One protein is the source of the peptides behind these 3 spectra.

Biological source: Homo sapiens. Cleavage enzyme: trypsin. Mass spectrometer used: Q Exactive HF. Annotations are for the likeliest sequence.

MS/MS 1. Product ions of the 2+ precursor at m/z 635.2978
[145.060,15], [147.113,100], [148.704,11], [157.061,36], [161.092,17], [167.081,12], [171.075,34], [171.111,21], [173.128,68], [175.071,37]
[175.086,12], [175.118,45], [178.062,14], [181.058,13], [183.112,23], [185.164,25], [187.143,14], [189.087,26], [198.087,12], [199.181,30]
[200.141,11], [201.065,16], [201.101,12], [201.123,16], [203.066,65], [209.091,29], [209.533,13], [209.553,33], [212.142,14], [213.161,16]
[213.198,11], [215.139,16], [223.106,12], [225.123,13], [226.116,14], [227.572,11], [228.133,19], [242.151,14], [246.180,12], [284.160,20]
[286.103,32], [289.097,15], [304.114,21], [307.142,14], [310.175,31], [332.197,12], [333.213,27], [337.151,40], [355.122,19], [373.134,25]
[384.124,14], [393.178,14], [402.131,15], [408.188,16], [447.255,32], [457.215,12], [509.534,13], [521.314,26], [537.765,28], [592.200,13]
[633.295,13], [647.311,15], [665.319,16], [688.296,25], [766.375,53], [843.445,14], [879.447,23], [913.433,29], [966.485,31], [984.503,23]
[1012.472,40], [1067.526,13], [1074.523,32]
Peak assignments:
- y1, 147.113
- b2, 203.066
- y6, 766.375
- a2, 175.071
- b3-18, 286.103
- y4, 447.255
- y8, 966.485
- y3, 333.213
- b4-18, 373.134
- y7, 879.447
- b3, 304.114
- y5, 665.319
- y5-18, 647.311
- y9, 1067.526
- y2, 246.180
ID: SDTSLTW[+31.9898]NSVK - 90%

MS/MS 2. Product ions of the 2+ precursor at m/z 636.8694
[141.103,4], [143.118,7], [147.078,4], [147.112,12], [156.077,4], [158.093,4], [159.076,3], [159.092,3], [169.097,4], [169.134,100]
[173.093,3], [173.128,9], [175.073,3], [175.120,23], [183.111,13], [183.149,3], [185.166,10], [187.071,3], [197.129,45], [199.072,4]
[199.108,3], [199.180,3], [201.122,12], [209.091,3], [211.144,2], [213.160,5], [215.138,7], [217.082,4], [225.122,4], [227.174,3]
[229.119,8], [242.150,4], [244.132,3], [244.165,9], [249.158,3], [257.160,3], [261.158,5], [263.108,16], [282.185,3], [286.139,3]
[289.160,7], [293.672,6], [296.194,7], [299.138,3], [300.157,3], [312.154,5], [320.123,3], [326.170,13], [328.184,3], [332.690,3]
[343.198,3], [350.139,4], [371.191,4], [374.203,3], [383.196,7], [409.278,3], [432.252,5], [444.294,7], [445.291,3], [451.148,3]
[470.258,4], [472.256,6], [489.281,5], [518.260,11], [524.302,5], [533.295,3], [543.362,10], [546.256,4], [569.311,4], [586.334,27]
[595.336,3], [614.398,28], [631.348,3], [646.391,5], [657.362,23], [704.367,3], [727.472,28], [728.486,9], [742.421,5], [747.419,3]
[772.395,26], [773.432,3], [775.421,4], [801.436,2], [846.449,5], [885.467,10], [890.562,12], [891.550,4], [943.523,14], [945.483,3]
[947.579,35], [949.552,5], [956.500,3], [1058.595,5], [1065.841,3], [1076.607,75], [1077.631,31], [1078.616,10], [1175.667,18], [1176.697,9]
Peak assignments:
- a2, 169.134
- y10, 1076.607
- b2, 197.129
- y9, 947.579
- y7, 727.472
- y6, 614.398
- y1, 175.120
- y11, 1175.667
- b3, 326.170
- VE-28 internal, 201.122
- y8, 890.562
- a5, 518.260
- y5, 543.362
- VE internal, 229.119
- y4, 444.294
- b4, 383.196
- y10-18, 1058.595
- b5, 546.256
- AVA internal, 242.150
- y1-17, 158.093
- VEG internal, 286.139
- y2-17, 257.160
- EG internal, 187.071
- EG-28 internal, 159.076
ID: PVEGYLAVAVVR - 99%

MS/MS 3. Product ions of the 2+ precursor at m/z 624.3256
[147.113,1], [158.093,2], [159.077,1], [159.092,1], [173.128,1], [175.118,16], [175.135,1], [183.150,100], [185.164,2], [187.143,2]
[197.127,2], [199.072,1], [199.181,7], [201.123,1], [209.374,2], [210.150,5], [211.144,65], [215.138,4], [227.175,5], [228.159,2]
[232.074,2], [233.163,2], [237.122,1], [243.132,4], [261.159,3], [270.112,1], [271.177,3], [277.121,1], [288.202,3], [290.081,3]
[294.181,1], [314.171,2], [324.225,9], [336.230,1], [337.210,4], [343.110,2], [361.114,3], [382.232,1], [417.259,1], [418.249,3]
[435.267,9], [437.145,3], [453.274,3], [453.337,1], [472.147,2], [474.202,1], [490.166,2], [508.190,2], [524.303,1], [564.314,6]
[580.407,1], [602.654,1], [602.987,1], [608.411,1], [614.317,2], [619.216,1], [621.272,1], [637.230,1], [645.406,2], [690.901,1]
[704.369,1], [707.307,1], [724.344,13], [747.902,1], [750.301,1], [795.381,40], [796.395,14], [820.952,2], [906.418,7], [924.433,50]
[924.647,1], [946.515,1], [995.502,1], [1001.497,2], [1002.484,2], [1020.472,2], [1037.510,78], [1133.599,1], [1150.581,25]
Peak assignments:
- a2, 183.150
- y8, 1037.510
- b2, 211.144
- y7, 924.433
- y6, 795.381
- y9, 1150.581
- y1, 175.118
- y5, 724.344
- b3, 324.225
- y3, 435.267
- y7-18, 906.418
- LL-28 internal, 199.181
- y4, 564.314
- LL internal, 227.175
- LE-28 internal, 215.138
- LE internal, 243.132
- C[+57.0215]E internal, 290.081
- C[+57.0215]EF internal, 437.145
- b4, 453.274
- y2, 288.202
- y2-17, 271.177
- y3-17, 418.249
- FL internal, 261.159
- y1-17, 158.093
- FL-28 internal, 233.163
- y8-17, 1020.472
- AC[+57.0215] internal, 232.074
- LEA internal, 314.171
- y5-17, 707.307
- LEAC[+57.0215] internal, 474.202
- b5, 524.303
- y3-18, 417.259
ID: PLLEAC[+57.0215]EFLR - 99%

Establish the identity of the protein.
Lactotransferrin (LTF, P02788).

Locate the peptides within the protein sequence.
PVEGYLAVAVVR (450-461), SDTSLTWNSVK (463-473), PLLEACEFLR (700-709).

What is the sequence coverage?
33 of 710 residues, which is 5%.